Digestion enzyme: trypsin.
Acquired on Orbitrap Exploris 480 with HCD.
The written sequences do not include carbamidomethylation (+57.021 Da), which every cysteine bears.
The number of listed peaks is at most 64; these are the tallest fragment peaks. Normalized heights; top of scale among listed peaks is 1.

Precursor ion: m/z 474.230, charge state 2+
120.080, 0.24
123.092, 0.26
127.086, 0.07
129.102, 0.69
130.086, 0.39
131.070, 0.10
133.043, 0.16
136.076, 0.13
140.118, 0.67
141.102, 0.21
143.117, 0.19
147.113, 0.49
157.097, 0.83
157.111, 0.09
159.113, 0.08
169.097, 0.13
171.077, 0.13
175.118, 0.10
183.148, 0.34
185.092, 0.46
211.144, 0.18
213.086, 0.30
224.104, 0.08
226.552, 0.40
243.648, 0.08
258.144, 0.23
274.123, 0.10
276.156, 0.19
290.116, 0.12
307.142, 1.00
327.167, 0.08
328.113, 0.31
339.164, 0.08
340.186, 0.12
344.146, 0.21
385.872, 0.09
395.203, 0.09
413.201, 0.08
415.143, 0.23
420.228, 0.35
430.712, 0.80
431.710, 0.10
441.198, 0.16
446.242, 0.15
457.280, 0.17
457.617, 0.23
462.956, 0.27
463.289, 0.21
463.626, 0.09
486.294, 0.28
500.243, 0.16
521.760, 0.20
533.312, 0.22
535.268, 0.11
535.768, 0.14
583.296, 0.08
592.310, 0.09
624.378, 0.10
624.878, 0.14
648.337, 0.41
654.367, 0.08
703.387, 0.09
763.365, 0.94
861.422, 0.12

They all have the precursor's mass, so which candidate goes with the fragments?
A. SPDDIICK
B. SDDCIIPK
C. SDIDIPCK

Best fit: A

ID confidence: 99%
Labelled peaks: 129.102 is y1-H2O | 130.086 is y1-NH3 | 133.043 is imm C(cam) | 147.113 is y1 | 157.097 is a2 | 185.092 is b2 | 213.086 is internal-PD | 274.123 is internal-IC | 290.116 is y2-NH3 | 307.142 is y2 | 328.113 is internal-PDD | 344.146 is internal-DDI | 415.143 is b4 | 420.228 is y3 | 430.712 is y7²⁺ | 441.198 is internal-PDDI | 533.312 is y4 | 648.337 is y5 | 763.365 is y6